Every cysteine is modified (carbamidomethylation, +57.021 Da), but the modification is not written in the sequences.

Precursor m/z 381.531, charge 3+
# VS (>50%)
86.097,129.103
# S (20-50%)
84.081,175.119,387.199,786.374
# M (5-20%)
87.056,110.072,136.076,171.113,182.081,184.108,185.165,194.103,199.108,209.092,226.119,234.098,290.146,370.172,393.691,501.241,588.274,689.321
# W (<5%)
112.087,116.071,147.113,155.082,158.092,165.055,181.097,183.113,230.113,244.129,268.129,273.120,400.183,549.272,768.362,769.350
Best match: IDKPTSNPDR
Confidence in the match: 0.99
Lower-ranked matches: none found
Modified residues: none | Calculated mass: 1141.5728 Da | Share of listed intensity explained: 69% | Backbone bonds with an ion: 7 of 9 | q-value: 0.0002 | Precursor neutral mass: 1141.571 Da | Residues whose order the peaks leave open: I1-K3
What each peak is: [(86.10, "L/I immonium"), (175.12, "y1"), (786.37, "y7"), (387.20, "y3"), (84.08, "K-NH3 immonium"), (689.32, "y6"), (588.27, "y5"), (370.17, "y3-NH3"), (171.11, "int. PT-CO"), (194.10, "y3 2+"), (199.11, "int. PT"), (290.15, "y2"), (87.06, "N immonium"), (393.69, "y7 2+"), (501.24, "y4"), (244.13, "int. DK"), (273.12, "y2-NH3"), (768.36, "y7-H2O"), (769.35, "y7-NH3"), (158.09, "y1-NH3"), (400.18, "int. PTSN"), (181.10, "int. PT-H2O"), (112.09, "R-NH3 immonium")]

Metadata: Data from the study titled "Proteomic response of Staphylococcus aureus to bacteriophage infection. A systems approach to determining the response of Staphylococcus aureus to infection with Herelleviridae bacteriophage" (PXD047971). This sample is of Staphylococcus aureus origin. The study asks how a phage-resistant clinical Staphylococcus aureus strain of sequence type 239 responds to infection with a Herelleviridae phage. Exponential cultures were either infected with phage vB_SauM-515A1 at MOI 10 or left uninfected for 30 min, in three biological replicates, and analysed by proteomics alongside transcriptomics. Peptides were generated by digestion with trypsin. The instrument used was Q Exactive HF.